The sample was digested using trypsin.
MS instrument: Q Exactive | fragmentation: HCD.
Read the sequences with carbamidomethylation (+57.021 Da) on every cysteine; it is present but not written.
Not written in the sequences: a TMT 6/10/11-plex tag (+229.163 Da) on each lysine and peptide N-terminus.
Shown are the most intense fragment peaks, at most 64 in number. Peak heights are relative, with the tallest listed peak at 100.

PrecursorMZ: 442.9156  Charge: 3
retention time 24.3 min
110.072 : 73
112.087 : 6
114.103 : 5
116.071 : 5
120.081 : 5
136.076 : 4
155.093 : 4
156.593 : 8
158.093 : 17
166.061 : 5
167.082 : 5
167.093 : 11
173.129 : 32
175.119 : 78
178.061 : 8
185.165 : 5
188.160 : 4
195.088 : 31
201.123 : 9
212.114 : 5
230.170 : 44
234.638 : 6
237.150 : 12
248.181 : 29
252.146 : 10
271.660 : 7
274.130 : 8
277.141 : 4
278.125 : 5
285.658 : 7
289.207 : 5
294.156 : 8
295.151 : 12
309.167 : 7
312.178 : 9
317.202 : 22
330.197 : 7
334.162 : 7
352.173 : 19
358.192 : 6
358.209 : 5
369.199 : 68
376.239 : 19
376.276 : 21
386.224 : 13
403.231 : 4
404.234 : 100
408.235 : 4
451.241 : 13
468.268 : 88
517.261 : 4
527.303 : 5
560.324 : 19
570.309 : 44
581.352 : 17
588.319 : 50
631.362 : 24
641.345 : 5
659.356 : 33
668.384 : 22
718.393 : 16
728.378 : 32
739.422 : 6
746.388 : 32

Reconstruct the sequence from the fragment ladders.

With a charge of 3+, the precursor at m/z 442.9156 amounts to 1325.725 Da as a neutral molecule.

y ions read from the C-terminal end; the starting point is water plus a proton (19.018):
y1 175.119: +156.101 = R
y2 312.178: +137.059 = H
y3 369.199: +57.021 = G
y4 468.268: +99.069 = V
y5 581.352: +113.084 = L/I
y6 668.384: +87.032 = S
y7 739.422: +71.038 = A
Last y ion to MH+: 587.31 = a gap that this step does not resolve

Series: b; read from: N-terminus; start: a proton (1.007):
b1 317.202: +316.195 = S with the terminal +229.16
b2 404.234: +87.032 = S
b4 588.319: +184.085 = a gap that may be P + S (this step gives no order)
b5 659.356: +71.037 = A
b6 746.388: +87.032 = S

The steps fix SS[184.085]ASLVGHR, where a mass stands for residues that they leave open. Read L as L or I.

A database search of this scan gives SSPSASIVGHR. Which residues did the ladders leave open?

184.085 = PS (calculated 184.085)
Calculated mass 1325.725 Da; observed 1325.725 Da.

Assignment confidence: 99%
Peak identities:
- imm(H), 110.072
- imm(R-17), 112.087
- y2^2+, 156.593
- y1-17, 158.093
- int(GH-28), 167.093
- int(SI-28), 173.129
- y1, 175.119
- int(GH), 195.088
- int(SI), 201.123
- whole tag, 230.170
- y4^2+, 234.638
- a1, 289.207
- int(VGH), 294.156
- y2-17, 295.151
- y2, 312.178
- b1, 317.202
- y3-17, 352.173
- y3, 369.199
- a2, 376.239
- b2-18, 386.224
- b2, 404.234
- y4-17, 451.241
- y4, 468.268
- a4, 560.324
- b4-18, 570.309
- y5, 581.352
- b4, 588.319
- a5, 631.362
- b5-18, 641.345
- b5, 659.356
- y6, 668.384
- a6, 718.393
- b6-18, 728.378
- y7, 739.422
- b6, 746.388